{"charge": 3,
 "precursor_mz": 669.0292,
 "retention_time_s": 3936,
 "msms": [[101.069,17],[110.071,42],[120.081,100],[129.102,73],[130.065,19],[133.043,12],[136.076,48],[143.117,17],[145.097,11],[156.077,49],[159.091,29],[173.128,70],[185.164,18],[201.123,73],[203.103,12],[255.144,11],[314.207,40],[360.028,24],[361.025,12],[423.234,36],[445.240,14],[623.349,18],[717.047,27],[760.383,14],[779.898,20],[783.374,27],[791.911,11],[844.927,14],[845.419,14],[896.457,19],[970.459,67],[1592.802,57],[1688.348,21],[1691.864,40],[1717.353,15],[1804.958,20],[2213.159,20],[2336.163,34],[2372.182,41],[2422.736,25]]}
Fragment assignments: 156.08 y1 +H, 255.14 y2 +V, 423.23 y4 +PA, 970.46 y9, 1592.80 y15, 1691.86 y16 +V, 1804.96 y17 +L, 201.12 b2 +SL, 314.21 b3 +L, 173.13 a2, 110.07 Imm-H, 120.08 Imm-F
Peptide call: SLLVTLASHLPSDFTPAVH [strong, 90%]
Chemical formula: C92H145N23O27 | Monoisotopic mass: 2004.0680 Da | Error: -1.1 ppm | Intensity explained: 49% | Cleavages seen: 7 of 18 | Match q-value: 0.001 | From protein: Hemoglobin subunit alpha (HBA, P01966) | Location: 105-123

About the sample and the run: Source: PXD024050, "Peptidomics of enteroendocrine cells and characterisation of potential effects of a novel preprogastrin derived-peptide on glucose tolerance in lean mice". Species sampled: Mus musculus. Protease treatment was omitted before the peptides were measured. Instrument = Q Exactive.